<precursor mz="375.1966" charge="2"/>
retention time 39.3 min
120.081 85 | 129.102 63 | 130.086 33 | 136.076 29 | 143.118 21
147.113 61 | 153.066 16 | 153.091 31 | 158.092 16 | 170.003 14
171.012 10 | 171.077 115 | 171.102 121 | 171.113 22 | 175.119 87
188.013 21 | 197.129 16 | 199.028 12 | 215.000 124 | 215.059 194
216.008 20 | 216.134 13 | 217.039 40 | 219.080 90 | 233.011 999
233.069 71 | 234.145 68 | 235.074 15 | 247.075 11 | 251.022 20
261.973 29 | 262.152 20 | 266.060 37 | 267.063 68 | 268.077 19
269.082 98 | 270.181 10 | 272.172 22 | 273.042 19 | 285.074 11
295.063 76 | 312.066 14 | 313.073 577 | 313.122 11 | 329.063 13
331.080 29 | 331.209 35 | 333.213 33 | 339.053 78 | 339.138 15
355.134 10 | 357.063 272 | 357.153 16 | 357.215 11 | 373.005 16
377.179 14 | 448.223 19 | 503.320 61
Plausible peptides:
  DMGIVSK - 90%
Theoretical neutral mass: 748.3789 Da
Share of listed intensity explained: 11%
From protein: Mitogen-activated protein kinase kinase kinase 20 (MAP3K20, Q9NYL2)
Peak assignments: y1-H2O (129.10); y1-NH3 (130.09); y1 (147.11); y2-H2O (216.13); a2 (219.08); y2 (234.15); b2 (247.08); y3 (333.21); y5 (503.32)

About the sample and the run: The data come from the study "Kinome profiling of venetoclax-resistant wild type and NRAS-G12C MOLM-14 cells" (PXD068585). Organism of origin: Homo sapiens. The proteins underwent trypsin digestion. Fragmentation was carried out by HCD, with Q Exactive HF as the instrument.